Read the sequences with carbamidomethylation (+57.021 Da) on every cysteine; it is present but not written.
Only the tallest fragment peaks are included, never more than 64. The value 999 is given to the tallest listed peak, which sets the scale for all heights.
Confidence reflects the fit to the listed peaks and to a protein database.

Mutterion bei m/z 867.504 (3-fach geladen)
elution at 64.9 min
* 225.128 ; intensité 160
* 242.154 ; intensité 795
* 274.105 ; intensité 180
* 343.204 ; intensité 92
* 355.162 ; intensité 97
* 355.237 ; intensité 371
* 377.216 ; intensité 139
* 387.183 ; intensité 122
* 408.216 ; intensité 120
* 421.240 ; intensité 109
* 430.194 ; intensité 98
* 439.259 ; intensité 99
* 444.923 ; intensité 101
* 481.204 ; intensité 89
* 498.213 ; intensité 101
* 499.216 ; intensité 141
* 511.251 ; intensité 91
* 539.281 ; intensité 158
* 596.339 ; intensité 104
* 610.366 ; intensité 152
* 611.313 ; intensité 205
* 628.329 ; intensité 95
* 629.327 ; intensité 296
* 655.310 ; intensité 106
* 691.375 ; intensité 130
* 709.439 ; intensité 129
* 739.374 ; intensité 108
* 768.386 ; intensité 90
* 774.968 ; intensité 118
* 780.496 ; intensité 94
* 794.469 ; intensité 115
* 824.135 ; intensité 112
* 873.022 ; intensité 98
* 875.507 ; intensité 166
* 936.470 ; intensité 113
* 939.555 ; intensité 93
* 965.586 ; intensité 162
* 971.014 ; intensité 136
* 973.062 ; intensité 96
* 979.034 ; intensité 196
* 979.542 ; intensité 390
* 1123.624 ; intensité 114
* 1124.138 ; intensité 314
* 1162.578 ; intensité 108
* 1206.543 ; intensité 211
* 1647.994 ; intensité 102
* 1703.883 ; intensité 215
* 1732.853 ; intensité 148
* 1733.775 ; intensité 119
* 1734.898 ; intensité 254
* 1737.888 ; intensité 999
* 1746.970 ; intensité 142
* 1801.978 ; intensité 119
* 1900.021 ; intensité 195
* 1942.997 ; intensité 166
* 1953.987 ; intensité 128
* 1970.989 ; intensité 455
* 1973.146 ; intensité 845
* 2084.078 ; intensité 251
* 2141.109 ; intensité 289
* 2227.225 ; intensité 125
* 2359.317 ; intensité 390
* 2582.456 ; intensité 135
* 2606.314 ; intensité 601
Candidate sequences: unknown
Measured neutral mass: 2599.490 Da

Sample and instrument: Conditions of this sample: extract: PBS wash with protease inhibitors. The proteins were cleaved with trypsin. What were the spectra measured on? timsTOF Pro.